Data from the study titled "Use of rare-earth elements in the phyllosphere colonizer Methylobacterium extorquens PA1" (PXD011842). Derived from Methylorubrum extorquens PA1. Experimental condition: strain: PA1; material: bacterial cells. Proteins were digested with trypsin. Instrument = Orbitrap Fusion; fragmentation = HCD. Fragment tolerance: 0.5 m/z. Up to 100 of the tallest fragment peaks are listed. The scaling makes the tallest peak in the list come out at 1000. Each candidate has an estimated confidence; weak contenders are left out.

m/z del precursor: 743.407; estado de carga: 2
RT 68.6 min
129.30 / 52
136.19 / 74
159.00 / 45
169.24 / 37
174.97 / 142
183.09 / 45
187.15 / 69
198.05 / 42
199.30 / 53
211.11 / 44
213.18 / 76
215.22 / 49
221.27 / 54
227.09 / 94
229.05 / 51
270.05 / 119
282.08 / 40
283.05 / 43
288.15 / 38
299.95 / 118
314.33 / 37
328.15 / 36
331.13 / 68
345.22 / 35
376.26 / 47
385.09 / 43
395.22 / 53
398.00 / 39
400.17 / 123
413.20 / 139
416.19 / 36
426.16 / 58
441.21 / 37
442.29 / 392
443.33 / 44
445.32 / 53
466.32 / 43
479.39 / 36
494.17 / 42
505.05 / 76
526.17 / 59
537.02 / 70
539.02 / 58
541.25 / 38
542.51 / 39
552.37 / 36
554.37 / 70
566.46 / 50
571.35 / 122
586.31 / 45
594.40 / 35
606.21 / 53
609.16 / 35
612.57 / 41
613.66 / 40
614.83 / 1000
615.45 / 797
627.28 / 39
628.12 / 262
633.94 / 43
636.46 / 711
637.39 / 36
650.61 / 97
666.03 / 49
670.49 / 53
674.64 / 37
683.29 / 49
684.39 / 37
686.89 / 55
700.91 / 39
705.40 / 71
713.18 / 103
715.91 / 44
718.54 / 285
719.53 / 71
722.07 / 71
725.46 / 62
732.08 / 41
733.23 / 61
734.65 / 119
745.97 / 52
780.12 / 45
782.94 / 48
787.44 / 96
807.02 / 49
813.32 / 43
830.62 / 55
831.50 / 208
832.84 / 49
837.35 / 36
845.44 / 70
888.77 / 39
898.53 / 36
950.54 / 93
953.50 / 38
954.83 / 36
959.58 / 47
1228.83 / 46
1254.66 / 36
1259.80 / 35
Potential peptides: no reliable match
Precursor neutral mass: 1484.799 Da